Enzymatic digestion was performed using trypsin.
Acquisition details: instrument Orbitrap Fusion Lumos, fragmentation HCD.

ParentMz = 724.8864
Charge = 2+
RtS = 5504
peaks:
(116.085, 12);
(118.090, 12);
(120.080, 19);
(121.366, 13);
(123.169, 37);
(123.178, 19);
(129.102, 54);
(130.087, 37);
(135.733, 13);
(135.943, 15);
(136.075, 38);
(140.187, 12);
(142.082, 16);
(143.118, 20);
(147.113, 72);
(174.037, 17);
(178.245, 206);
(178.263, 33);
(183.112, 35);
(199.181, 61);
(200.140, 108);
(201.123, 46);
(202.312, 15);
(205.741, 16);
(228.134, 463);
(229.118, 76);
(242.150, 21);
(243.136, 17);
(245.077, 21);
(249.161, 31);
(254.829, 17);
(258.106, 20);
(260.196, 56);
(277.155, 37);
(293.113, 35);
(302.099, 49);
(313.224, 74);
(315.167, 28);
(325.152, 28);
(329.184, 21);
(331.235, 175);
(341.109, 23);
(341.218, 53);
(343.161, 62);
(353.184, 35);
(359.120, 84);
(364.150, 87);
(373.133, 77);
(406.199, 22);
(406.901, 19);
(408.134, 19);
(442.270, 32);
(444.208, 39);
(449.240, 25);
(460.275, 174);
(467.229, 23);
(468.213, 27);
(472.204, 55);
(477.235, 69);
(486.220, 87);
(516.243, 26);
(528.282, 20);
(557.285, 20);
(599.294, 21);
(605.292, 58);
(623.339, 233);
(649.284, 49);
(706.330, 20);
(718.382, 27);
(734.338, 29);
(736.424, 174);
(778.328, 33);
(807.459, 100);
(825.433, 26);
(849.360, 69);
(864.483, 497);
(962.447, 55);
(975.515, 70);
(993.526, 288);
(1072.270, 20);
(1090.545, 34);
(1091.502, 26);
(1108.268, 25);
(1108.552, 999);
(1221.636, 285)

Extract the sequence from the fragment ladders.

The precursor's neutral mass is 1447.758 Da, given m/z 724.8864 and charge 2+.

The y ions, taken from the C-terminus, build up from water plus a proton (19.018):
y1 147.113: +128.095 = K
y2 260.196: +113.083 = L/I
y3 331.235: +71.039 = A
y4 460.275: +129.040 = E
y5 623.339: +163.064 = Y
y6 736.424: +113.085 = L/I
y7 807.459: +71.035 = A
y8 864.483: +57.024 = G
y9 993.526: +129.043 = E
y10 1108.552: +115.026 = D
y11 1221.636: +113.084 = L/I
How far from the last y ion to MH+? 227.13 = maybe A + R, or L/I + N, or Q + V; order not shown

b-ion series, N-terminus onward, starting at 1.007 (a proton):
b? 228.134: +227.127 = maybe A + R, or L/I + N, or Q + V; order not shown
b? 341.218: +113.084 = L/I

Reading, N- to C-terminus: [227.127]LDEGALYEALK (unresolved stretches are given as masses). Leu and Ile weigh the same, so both are written L.

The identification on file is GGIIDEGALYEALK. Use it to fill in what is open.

Gap 227.127 -> GGI (227.127)
The whole peptide comes to 1447.756 Da, against 1447.758 measured.

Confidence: almost certain
Assigned peaks: 1108.552: y10 | 864.483: y8 | 228.134: b3 | 993.526: y9 | 1221.636: y11 | 623.339: y5 | 331.235: y3 | 460.275: y4 | 736.424: y6 | 200.140: a3 | 807.459: y7 | 364.150: internal-YEA | 373.133: internal-DEGA | 229.118: internal-ID | 313.224: y3-18 | 147.113: y1 | 975.515: y9-18 | 477.235: internal-ALYE | 260.196: y2 | 129.102: y1-18 | 341.218: b4 | 302.099: internal-DEG | 201.123: internal-ID-28 | 136.075: imm(Y) | 130.087: y1-17 | 277.155: internal-LY | 293.113: internal-YE | 1090.545: y10-18 | 442.270: y4-18 | 249.161: internal-LY-28 | 406.199: internal-LYE | 242.150: internal-GAL | 245.077: internal-DE